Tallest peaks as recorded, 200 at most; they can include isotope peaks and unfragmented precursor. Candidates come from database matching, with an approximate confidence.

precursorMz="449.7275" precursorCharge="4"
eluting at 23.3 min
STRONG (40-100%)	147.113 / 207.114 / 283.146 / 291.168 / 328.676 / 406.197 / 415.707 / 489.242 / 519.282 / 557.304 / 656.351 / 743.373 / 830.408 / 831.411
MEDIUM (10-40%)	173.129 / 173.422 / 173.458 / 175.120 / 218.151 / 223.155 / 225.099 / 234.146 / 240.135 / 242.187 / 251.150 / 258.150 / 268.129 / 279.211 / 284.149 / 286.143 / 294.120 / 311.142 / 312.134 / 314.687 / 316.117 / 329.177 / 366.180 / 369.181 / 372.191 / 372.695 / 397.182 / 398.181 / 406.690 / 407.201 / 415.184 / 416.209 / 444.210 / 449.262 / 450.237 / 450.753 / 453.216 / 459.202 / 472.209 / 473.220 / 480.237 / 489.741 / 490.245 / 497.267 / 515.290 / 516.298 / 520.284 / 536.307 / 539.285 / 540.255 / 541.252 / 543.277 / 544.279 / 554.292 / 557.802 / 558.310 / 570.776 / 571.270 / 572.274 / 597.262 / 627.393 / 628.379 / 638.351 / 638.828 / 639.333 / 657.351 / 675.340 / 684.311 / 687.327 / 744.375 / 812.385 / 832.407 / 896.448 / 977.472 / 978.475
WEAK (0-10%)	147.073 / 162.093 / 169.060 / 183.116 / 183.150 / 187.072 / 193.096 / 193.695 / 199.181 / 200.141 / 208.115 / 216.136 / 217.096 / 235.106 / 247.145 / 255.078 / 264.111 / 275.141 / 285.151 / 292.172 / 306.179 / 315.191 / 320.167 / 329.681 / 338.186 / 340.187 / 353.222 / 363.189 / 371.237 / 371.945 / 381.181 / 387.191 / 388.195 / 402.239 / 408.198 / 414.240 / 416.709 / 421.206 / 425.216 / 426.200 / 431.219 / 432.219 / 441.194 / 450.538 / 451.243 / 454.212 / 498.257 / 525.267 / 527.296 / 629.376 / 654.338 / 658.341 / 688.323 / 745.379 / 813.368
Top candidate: IKEEGVYFSSHIDGSK
P(correct): 99%
Alternatives: none found
Modifications: none
Monoisotopic mass: 1794.8788 Da
Explained intensity: 62%
Cleavages seen: 12 of 15
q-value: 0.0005
Organism: Fusobacterium nucleatum
Stretches of unproven order: I1-K2, E4-G5, V6-Y7
Peak identities: 147.11 = y1, 234.15 = y2, 291.17 = y3, 406.20 = y4, 519.28 = y5, 656.35 = y6, 328.68 = y6^2, 743.37 = y7, 372.19 = y7^2, 830.41 = y8, 415.71 = y8^2, 977.47 = y9, 489.24 = y9^2, 242.19 = b2, 371.24 = b3, 557.30 = b5, 570.78 = b10^2, 216.14 = y2-H2O, 363.19 = y7-H2O^2, 812.39 = y8-H2O, 813.37 = y8-NH3, 480.24 = y9-H2O^2, 353.22 = b3-H2O, 539.29 = b5-H2O, 638.35 = b6-H2O, 320.17 = b6-NH3^2, 169.06 = int. EG-H2O, 187.07 = int. EG, 223.16 = int. HI-CO, 225.10 = int. SH, 251.15 = int. HI, 268.13 = int. EGV-H2O, 283.15 = int. YF-CO, 286.14 = int. EGV, 294.12 = int. SSH-H2O, 311.14 = int. YF, 312.13 = int. SSH, 316.12 = int. EEG, 338.19 = int. SHI, 366.18 = int. HID, 369.18 = int. KEE-H2O, 387.19 = int. KEE, 415.18 = int. EEGV, 425.22 = int. SSHI, 444.21 = int. KEEG, 459.20 = int. FSSH, 284.15 = int. YF-CO+i, 285.15 = int. YF-CO+2i, 292.17 = y3+i, 329.18 = y6^2+i, 329.68 = y6^2+2i, 372.70 = y7^2+i, 407.20 = y4+i, 416.21 = y8^2+i, 416.71 = y8^2+2i, 489.74 = y9^2+i, 490.25 = y9^2+2i, 520.28 = y5+i, 558.31 = b5+i, 657.35 = y6+i, 744.38 = y7+i, 745.38 = y7+2i, 831.41 = y8+i, 832.41 = y8+2i, 978.48 = y9+i

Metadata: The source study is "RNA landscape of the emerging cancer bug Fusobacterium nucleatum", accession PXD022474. Sample origin: Fusobacterium nucleatum subsp. nucleatum ATCC 23726. The study maps the RNA landscape of Fusobacterium nucleatum and tests the regulatory sRNA FoxI by proteomics. Total protein or outer membrane fractions were analysed from bacteria carrying an empty vector, a FoxI overexpression plasmid, or a plasmid expressing the mutant FoxI-3C, with a gel region of interest analysed. Cleavage enzyme: trypsin. For these measurements the instrument was Orbitrap Fusion and fragmentation was done by HCD.